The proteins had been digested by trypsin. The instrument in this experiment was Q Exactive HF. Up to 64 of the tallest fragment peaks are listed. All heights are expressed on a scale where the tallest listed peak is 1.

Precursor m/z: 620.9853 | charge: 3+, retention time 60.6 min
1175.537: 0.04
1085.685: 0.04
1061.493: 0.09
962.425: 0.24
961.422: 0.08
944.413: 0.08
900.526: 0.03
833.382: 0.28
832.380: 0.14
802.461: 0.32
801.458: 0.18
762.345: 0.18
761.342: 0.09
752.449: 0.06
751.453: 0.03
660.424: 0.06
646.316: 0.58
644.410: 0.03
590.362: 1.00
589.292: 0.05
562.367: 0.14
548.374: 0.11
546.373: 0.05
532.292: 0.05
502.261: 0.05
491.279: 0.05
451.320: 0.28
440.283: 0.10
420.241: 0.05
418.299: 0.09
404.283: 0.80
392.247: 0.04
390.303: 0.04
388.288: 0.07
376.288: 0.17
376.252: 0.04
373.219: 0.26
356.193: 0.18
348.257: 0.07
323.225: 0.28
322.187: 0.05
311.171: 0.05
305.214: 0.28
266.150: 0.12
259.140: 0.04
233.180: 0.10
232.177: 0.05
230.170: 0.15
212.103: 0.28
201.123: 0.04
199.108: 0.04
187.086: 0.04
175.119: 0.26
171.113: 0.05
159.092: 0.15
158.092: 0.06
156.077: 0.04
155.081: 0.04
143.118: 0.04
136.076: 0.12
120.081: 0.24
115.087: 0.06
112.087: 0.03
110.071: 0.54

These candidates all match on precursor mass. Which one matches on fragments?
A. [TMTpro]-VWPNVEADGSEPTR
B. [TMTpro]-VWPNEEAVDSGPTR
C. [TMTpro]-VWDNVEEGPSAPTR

(A)
Matching the b and y ions to the spectrum gives 12 for A, 6 for B and 5 for C.

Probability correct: 0.99
Labelled peaks: [(112.087, "imm. R-NH3"), (158.092, "y1-NH3"), (159.092, "imm. W"), (171.113, "internal PT-CO"), (175.119, "y1"), (199.108, "internal PT"), (212.103, "internal PN"), (259.140, "y2-NH3"), (305.214, "tag ion"), (311.171, "internal PNV"), (356.193, "y3-NH3"), (373.219, "y3"), (376.288, "a1"), (404.283, "b1"), (502.261, "y4"), (562.367, "a2"), (589.292, "y5"), (590.362, "b2"), (646.316, "y6"), (761.342, "y7"), (801.458, "b4"), (832.380, "y8"), (900.526, "b5"), (961.422, "y9")]